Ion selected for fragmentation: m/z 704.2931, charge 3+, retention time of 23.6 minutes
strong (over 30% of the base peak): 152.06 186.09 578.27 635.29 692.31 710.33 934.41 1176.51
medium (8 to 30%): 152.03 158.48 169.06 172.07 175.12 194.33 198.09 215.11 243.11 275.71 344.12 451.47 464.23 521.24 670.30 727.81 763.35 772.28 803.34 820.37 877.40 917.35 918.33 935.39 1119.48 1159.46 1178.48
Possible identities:
#1 GQGGGGDEGGYGGGAGGGAGGGGGYS[Dehydrated]R, 85%
PTMs: dehydration on S26 | Calculated mass: 2109.8485 Da | Precursor mass error: +4.3 ppm | Share of listed intensity explained: 75% | Bond coverage: 15 of 26 | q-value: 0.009 | From protein: Single-stranded DNA-binding protein (ssb1, Q1LRM5) | Position in protein: 112-138 | Taxon: Cupriavidus metallidurans | Measured neutral mass: 2109.857 Da | Residues whose order the peaks leave open: G1-Q2, G4-G10, G13-A15, G24-S26
Fragment annotation: y1+ 175.12 | y4+ 464.23 | y5+ 521.24 | y6+ 578.27 | y7+ 635.29 | y8+ 692.31 | y9+ 763.35 | y10+ 820.37 | y11+ 877.40 | y12+ 934.41 | y15+ 1119.48 | y16+ 1176.51 | y17++ 670.30 | b2+ 186.09 | b3+ 243.11 | b10+ 772.28 | y10-NH3+ 803.34 | b2-NH3+ 169.06 | b11-H2O+ 917.35 | b11-NH3+ 918.33 | b15-H2O+ 1159.46 | a3+ 215.11 | internal GGG 172.07

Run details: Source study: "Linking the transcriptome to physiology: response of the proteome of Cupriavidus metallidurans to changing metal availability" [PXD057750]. organism=Cupriavidus metallidurans CH34. Proteins were digested with trypsin. Which instrument and fragmentation? Orbitrap Exploris 480 and HCD.